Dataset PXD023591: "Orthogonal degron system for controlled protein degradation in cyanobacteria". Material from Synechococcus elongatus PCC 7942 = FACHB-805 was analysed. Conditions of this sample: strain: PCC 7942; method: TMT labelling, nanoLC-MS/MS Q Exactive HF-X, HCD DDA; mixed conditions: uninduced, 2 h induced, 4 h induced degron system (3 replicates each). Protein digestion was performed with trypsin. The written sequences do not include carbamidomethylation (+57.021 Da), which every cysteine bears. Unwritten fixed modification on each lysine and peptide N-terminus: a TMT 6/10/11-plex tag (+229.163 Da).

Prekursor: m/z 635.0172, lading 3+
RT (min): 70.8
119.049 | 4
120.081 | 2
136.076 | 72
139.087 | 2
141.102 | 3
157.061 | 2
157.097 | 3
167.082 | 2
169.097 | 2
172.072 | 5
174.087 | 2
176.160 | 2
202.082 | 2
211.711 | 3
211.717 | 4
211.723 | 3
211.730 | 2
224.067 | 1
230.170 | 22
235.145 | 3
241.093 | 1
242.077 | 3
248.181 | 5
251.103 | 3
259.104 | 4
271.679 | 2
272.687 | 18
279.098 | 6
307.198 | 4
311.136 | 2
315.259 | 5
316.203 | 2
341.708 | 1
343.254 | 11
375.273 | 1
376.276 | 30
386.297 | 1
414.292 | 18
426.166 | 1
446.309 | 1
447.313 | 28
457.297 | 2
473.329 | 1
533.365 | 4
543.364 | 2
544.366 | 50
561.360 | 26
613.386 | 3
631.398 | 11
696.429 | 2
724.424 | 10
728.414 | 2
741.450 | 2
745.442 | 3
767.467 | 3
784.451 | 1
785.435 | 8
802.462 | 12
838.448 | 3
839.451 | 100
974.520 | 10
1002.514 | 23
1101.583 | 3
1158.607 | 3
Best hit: LAFYDYVGNSPAK
Confidence in the match: 99%
Modified residues: only the fixed ones; Error: +0.2 ppm; Matched intensity: 90%; Protein: Photosystem II CP47 reaction center protein (psbB, P31094); Position in protein: 309-321; Taxon: Synechococcus elongatus; Order not shown by the fragments: none
Fragment matches: 120.08 -> imm F | 136.08 -> imm Y | 141.10 -> int. PA-CO | 157.10 -> int. VG | 169.10 -> int. PA | 172.07 -> int. GN | 174.09 -> int. NS-CO | 202.08 -> int. NS | 230.17 -> cleaved tag | 241.09 -> int. GNS-H2O | 251.10 -> int. YD-CO | 259.10 -> int. GNS | 272.69 -> y3++ | 279.10 -> int. YD | 307.20 -> y4-H2O++ | 315.26 -> a1+ | 316.20 -> y4++ | 343.25 -> b1+ | 376.28 -> y1+ | 386.30 -> a2+ | 414.29 -> b2+ | 426.17 -> int. FYD | 447.31 -> y2+ | 533.37 -> a3+ | 544.37 -> y3+ | 561.36 -> b3+ | 613.39 -> y4-H2O+ | 631.40 -> y4+ | 696.43 -> a4+ | 724.42 -> b4+ | 728.41 -> y5-NH3+ | 745.44 -> y5+ | 784.45 -> y6-H2O+ | 785.44 -> y6-NH3+ | 802.46 -> y6+ | 839.45 -> b5+ | 974.52 -> a6+ | 1002.51 -> b6+ | 1101.58 -> b7+ | 1158.61 -> b8+